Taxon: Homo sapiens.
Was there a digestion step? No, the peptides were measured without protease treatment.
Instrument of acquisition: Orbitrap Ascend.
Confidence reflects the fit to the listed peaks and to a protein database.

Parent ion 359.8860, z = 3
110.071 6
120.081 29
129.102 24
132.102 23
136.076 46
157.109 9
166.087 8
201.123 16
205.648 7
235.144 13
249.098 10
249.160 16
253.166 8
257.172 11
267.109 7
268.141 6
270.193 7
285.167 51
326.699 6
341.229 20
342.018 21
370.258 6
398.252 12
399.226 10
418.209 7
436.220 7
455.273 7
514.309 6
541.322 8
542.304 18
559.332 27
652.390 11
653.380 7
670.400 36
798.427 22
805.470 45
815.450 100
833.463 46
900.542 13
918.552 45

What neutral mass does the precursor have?
That works out to 1076.636 Da: (m/z − 1.00728) × 3.

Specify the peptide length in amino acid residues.
Peptide length = 9 residues.

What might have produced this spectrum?
RQLGSKYIL [0.99]

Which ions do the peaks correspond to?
{"y(1)": 132.102, "Y immonium": 136.076, "a(2)": 257.172, "b(2)-NH3": 268.141, "b(2)": 285.167, "b(6)-H2O²⁺": 326.699, "a(3)": 370.258, "b(3)": 398.252, "internal-GSKY": 436.220, "b(4)": 455.273, "a(5)": 514.309, "b(5)": 542.304, "b(6)-H2O": 652.390, "b(6)-NH3": 653.380, "b(6)": 670.400, "a(7)": 805.470, "b(7)-H2O": 815.450, "b(7)": 833.463}

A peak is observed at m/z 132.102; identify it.
The ion y(1) gives the peak at m/z 132.102; it corresponds to the last residue (L), charge 1+.

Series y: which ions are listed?
y1.